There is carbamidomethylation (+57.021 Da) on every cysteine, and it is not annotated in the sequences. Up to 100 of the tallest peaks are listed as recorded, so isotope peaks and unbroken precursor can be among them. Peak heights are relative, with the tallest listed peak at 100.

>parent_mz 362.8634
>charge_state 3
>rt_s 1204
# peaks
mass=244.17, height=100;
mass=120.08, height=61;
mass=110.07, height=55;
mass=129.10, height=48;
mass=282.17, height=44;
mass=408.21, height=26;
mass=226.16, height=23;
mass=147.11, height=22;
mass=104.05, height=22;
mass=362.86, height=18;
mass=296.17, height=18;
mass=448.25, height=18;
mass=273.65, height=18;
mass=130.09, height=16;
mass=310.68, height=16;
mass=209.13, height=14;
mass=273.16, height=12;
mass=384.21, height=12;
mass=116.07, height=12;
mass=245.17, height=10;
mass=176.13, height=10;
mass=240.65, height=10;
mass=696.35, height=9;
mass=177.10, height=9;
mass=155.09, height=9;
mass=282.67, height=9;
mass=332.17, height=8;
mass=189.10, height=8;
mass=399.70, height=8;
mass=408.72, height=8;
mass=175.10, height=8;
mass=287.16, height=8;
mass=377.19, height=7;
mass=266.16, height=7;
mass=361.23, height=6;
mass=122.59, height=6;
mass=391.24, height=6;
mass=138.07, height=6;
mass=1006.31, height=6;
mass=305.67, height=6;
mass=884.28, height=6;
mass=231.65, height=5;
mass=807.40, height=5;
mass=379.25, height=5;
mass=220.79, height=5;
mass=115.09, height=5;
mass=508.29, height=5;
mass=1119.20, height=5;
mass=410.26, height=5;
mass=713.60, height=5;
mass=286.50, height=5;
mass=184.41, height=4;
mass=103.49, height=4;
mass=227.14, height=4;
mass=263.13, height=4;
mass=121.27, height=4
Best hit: HKLEMGFPK (prob. 99%)
Calculated mass: 1085.5692 Da
Mass error: -0.7 ppm
Matched intensity: 55%
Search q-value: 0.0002
Taxon: Salmo salar
Neutral mass: 1085.568 Da
Fragment annotation: 244.17 is y2; 120.08 is immonium F; 110.07 is immonium H; 129.10 is y1-H2O; 226.16 is y2-H2O; 147.11 is y1; 104.05 is immonium M; 362.86 is parent(3+); 448.25 is y4; 130.09 is y1-NH3; 245.17 is y2 iso1; 696.35 is b6; 266.16 is b2; 361.23 is b3-H2O; 122.59 is y2(2+); 379.25 is b3; 508.29 is b4; 227.14 is y2-NH3

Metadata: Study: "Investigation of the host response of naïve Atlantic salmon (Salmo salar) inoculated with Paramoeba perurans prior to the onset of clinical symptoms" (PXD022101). Material from Salmo salar was analysed. Recorded for this sample: material: blood serum. Cleaved with trypsin. Peptides were fragmented with HCD and the spectra were recorded on Q Exactive.